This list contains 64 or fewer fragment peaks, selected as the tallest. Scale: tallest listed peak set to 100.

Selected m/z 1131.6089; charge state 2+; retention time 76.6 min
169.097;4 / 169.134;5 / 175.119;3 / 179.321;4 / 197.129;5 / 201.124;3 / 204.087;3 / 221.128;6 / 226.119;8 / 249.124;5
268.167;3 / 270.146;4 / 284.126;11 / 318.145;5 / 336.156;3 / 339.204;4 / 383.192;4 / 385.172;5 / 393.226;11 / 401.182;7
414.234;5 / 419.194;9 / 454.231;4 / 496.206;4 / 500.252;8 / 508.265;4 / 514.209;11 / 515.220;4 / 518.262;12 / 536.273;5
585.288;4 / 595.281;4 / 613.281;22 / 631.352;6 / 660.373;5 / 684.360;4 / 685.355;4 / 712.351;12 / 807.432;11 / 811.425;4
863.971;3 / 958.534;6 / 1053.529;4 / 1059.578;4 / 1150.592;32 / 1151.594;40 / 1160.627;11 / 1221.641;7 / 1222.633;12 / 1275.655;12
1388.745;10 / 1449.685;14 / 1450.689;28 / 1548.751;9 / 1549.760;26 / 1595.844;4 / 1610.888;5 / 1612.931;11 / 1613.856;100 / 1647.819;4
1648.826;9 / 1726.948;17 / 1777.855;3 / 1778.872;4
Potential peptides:
#1 TFSTVLPQIDTTGQLFVQTR(+10), probability 99%
Modifications: a heavy SILAC label on R20
Theoretical neutral mass: 2261.1931 Da
Explained intensity: 40%
Cleavages seen: 11 of 19
Source protein: Acyl-CoA dehydrogenase family member 11 (ACAD11, Q709F0)
Position in protein: 358-377
Organism: Homo sapiens
Observed mass: 2261.203 Da
Peak annotations:
169.097;4 (?) / 169.134;5 (?) / 175.119;3 (?) / 179.321;4 (?) / 197.129;5 (?) / 201.124;3 (?) / 204.087;3 (?) / 221.128;6 (a2) / 226.119;8 (?) / 249.124;5 (b2)
268.167;3 (y2-H2O) / 270.146;4 (?) / 284.126;11 (?) / 318.145;5 (b3-H2O) / 336.156;3 (b3) / 339.204;4 (int LPQ) / 383.192;4 (?) / 385.172;5 (?) / 393.226;11 (?) / 401.182;7 (?)
414.234;5 (y3) / 419.194;9 (b4-H2O) / 454.231;4 (int PQID) / 496.206;4 (?) / 500.252;8 (?) / 508.265;4 (?) / 514.209;11 (?) / 515.220;4 (?) / 518.262;12 (b5-H2O) / 536.273;5 (b5)
585.288;4 (?) / 595.281;4 (?) / 613.281;22 (?) / 631.352;6 (b6-H2O) / 660.373;5 (y5) / 684.360;4 (?) / 685.355;4 (?) / 712.351;12 (?) / 807.432;11 (y14²⁺) / 811.425;4 (?)
863.971;3 (y15²⁺) / 958.534;6 (y8) / 1053.529;4 (?) / 1059.578;4 (y9) / 1150.592;32 (?) / 1151.594;40 (?) / 1160.627;11 (y10) / 1221.641;7 (?) / 1222.633;12 (?) / 1275.655;12 (y11)
1388.745;10 (y12) / 1449.685;14 (?) / 1450.689;28 (?) / 1548.751;9 (?) / 1549.760;26 (?) / 1595.844;4 (y14-H2O) / 1610.888;5 (?) / 1612.931;11 (?) / 1613.856;100 (y14) / 1647.819;4 (?)
1648.826;9 (?) / 1726.948;17 (y15) / 1777.855;3 (?) / 1778.872;4 (?)

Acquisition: The sample material stems from Homo sapiens. Experimental condition: strain: HAP1; material: cells; dose: 5 µM; time: 4 hours; extract: diGly (ubiquitin remnant) peptide enrichment. Proteins were digested with trypsin. Acquired on Q Exactive Plus with HCD.